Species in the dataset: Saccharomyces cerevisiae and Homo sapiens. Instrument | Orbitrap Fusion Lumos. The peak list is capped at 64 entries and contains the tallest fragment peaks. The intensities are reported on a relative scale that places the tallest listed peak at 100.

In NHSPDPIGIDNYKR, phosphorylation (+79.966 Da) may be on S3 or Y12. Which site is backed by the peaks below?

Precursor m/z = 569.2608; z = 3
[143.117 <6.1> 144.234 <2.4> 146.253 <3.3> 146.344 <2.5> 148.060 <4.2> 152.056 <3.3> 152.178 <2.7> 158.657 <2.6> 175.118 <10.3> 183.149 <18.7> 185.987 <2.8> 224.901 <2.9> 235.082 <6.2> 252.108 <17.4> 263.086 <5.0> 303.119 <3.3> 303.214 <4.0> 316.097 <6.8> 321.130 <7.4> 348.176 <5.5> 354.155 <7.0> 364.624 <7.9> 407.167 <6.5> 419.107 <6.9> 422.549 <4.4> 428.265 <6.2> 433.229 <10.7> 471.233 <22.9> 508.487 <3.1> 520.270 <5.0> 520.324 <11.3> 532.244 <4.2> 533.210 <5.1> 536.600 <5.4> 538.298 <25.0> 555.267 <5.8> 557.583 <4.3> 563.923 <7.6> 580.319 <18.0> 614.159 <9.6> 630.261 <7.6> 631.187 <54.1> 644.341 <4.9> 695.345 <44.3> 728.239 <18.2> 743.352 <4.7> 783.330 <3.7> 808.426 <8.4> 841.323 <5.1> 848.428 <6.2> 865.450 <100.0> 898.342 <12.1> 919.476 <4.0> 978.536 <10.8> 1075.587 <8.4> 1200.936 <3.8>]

Compatible with b5 at 631.187, y5 at 695.345 and y7 at 865.450: S3. Not compatible: Y12. The modification is located at S3, i.e. NHS[Phospho]PDPIGIDNYKR.

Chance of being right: 99%
Assignments:
865.450 y7
631.187 b5
695.345 y5
538.298 y9++
728.239 b6
580.319 y4
252.108 b2
898.342 b8
978.536 y8
433.229 y7++
175.118 y1
614.159 b5-NH3
808.426 y6
1075.587 y9
364.624 b6++
630.261 b6-H3PO4
321.130 b3-H3PO4
419.107 b3
316.097 b5++
848.428 y7-NH3
235.082 b2-NH3
348.176 y5++
536.600 precursor-H3PO4+++
533.210 b5-H3PO4
841.323 b7
644.341 y11++
743.352 b7-H3PO4
303.214 y2